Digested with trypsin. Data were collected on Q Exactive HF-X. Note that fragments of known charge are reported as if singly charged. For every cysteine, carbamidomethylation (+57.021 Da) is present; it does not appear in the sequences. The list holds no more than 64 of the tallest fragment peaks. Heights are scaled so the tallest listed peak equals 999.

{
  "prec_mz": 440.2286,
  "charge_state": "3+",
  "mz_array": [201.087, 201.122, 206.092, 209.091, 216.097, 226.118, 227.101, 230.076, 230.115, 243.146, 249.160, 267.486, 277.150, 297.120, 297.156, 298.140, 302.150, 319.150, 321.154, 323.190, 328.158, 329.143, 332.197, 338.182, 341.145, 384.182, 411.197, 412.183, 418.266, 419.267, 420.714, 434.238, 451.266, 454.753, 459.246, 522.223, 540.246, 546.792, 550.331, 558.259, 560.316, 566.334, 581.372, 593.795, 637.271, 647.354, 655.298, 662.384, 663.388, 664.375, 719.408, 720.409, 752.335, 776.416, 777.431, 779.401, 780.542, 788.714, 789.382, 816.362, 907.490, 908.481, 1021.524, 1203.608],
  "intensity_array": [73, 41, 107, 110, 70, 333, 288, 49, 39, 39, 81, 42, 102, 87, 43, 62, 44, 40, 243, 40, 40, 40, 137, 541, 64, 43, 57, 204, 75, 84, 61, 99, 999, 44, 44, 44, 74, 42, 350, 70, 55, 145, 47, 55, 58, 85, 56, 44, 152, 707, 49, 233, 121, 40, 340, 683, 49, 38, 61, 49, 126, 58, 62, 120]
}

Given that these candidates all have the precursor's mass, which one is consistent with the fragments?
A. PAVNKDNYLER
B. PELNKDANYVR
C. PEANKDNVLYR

Candidate C: PEANKDNVLYR. Matches (b and y ions) = 0 for A, 2 for B and 13 for C.

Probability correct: 0.99
Ion assignments: 201.09 = int. EA; 209.09 = b2-H2O; 227.10 = b2; 230.08 = int. DN; 243.15 = int. NK; 298.14 = b3; 319.15 = b6-H2O^2; 321.15 = y2-NH3; 328.16 = b6^2; 329.14 = int. DNV; 338.18 = y2; 412.18 = b4; 434.24 = y3-NH3; 451.27 = y3; 546.79 = y9^2; 550.33 = y4; 647.35 = y5-NH3; 655.30 = b6; 664.38 = y5; 779.40 = y6; 907.49 = y7; 1021.52 = y8; 1203.61 = y10-H2O